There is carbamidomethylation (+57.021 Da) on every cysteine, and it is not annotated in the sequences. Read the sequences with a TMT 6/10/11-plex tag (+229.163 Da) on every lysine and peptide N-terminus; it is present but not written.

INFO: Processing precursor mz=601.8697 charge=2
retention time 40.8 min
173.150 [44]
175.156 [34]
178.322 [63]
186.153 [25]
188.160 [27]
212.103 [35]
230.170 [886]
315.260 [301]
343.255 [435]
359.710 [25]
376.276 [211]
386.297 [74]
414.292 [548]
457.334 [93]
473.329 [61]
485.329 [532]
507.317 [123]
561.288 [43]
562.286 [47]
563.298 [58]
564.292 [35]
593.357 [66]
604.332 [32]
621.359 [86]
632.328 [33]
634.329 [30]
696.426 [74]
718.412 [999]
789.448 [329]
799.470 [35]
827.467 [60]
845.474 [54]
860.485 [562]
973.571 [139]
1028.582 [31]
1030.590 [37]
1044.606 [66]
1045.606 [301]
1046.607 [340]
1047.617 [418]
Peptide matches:
#1 IAAPNMK [firm, 99%]
Modifications: only the fixed ones
Molecular formula: C48[13C]8H97N11[15N]2O13S
Theoretical neutral mass: 1201.7259 Da
Cleavages seen: 6 of 6
Protein match: Structural maintenance of chromosomes protein 1A (SMC1A, Q14683)
Protein's organism: Homo sapiens
Measured neutral mass: 1201.725 Da
Residues whose order the peaks leave open: none
Labelled peaks:
  212.103 internal PN
  230.170 tag ion
  315.260 a1
  343.255 b1
  359.710 y4++
  376.276 y1
  386.297 a2
  414.292 b2
  457.334 a3
  485.329 b3
  507.317 y2
  593.357 precursor-NH3++
  604.332 y3-NH3
  621.359 y3
  696.426 b5
  718.412 y4
  789.448 y5
  799.470 a6
  827.467 b6
  860.485 y6

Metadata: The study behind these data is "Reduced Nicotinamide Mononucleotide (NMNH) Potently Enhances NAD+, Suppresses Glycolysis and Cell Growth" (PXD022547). Taxon: Homo sapiens. Sample details: material: cultured cells. Protease: trypsin. For these measurements the instrument was Orbitrap Fusion Lumos and fragmentation was done by HCD.